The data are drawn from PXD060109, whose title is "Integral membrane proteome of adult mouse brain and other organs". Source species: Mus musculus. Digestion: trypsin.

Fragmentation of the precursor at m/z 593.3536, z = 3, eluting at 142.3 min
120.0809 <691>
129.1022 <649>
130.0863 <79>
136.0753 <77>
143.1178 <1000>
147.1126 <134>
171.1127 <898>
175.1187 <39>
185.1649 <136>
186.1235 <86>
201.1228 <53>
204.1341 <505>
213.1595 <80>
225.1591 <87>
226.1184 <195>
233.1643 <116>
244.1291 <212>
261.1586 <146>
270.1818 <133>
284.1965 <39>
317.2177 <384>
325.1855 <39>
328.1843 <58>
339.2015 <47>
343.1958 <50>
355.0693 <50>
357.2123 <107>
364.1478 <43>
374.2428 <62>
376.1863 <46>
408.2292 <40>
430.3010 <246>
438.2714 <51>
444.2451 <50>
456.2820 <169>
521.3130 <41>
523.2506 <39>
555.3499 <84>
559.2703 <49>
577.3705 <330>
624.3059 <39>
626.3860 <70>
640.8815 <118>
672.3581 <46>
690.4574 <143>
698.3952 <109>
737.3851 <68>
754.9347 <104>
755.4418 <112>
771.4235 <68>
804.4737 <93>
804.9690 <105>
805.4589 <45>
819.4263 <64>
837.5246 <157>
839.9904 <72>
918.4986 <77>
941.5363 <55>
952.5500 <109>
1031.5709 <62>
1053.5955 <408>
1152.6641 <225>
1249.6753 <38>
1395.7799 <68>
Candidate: VAVLDKVTDFLFLLGK
Confidence: confident
Modified residues: none
Elemental formula: C86H140N18O22
Precursor error: +0.0 ppm
Backbone bonds with an ion: 15 of 15
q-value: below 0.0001
Observed mass: 1777.039 Da
Order not shown by the fragments: none
Peaks accounted for:
ion	m/z
y1	147.1126
y2	204.1341
y3	317.2177
y4	430.3010
y5	577.3705
y6	690.4574
y7	837.5246
y8	952.5500
y9	1053.5955
y10	1152.6641
y11 2+	640.8815
y12	1395.7799
y12 2+	698.3952
y13 2+	754.9347
y14 2+	804.4737
y15 2+	839.9904
b2	171.1127
b3	270.1818
b6	626.3860
b9	941.5363
y1-H2O	129.1022
y1-NH3	130.0863
y2-H2O	186.1235
a2	143.1178
int VL-CO	185.1649
int VT	201.1228
int VL	213.1595
int FL-CO	233.1643
int DK	244.1291
int FL	261.1586
int AVL	284.1965
int VLD	328.1843
int DKV	343.1958
int LDK	357.2123
int TDF	364.1478
int LFL	374.2428
int DFL	376.1863
int FLF	408.2292
int DKVT	444.2451
int VLDK	456.2820
int FLFL	521.3130
int DFLF	523.2506
F immonium	120.0809
y13 2+ M+1	755.4418
y14 2+ M+1	804.9690